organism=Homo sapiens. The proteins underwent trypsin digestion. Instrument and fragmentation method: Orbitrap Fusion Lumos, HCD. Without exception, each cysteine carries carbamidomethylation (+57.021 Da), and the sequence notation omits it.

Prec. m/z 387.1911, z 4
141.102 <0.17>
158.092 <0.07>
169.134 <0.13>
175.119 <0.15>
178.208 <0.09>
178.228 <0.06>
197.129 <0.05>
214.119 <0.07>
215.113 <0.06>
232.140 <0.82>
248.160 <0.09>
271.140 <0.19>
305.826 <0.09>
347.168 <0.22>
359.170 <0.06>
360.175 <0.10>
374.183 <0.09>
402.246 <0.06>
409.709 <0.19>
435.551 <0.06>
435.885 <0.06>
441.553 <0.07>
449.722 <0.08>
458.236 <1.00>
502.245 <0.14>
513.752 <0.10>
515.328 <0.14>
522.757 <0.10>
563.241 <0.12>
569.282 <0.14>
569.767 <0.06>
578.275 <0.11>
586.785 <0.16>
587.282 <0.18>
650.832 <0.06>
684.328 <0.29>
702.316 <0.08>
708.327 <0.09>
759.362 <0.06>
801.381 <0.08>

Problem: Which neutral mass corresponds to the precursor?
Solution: 1544.735 Da, i.e. (m/z − 1.00728) × 4.

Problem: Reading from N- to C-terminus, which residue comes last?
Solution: R, arginine.

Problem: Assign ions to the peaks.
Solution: 458.24 y_8 2+; 232.14 y_2; 684.33 int. PVRTDD; 347.17 y_3; 409.71 y_7 2+; 587.28 y_10 2+ isotope; 586.79 y_10 2+; 175.12 y_1; 502.25 b_3; 169.13 int. PV-CO; 563.24 y_5; 578.28 y_10-NH3 2+; 513.75 y_9-H2O 2+; 360.18 y_6 2+; 522.76 y_9 2+; 305.83 y_8 3+; 374.18 b_2; 801.38 y_7-NH3; 449.72 y_8-NH3 2+; 702.32 y_6-NH3; 158.09 y_1-NH3; 215.11 y_2-NH3; 197.13 int. PV

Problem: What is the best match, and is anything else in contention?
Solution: {"MK(gg)QEPVRTDDGR": "very strong"}

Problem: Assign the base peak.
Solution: m/z 458.236 represents y_8 2+, namely the last 8 residues (PVRTDDGR), charge 2+.

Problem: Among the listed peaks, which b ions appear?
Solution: b2 and b3.

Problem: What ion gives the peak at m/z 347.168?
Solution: The peak at m/z 347.168 is y_3: the last 3 residues (DGR), charge 1+.

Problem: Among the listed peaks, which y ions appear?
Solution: y1, y2, y3, y5, y6, y7, y8, y9 and y10.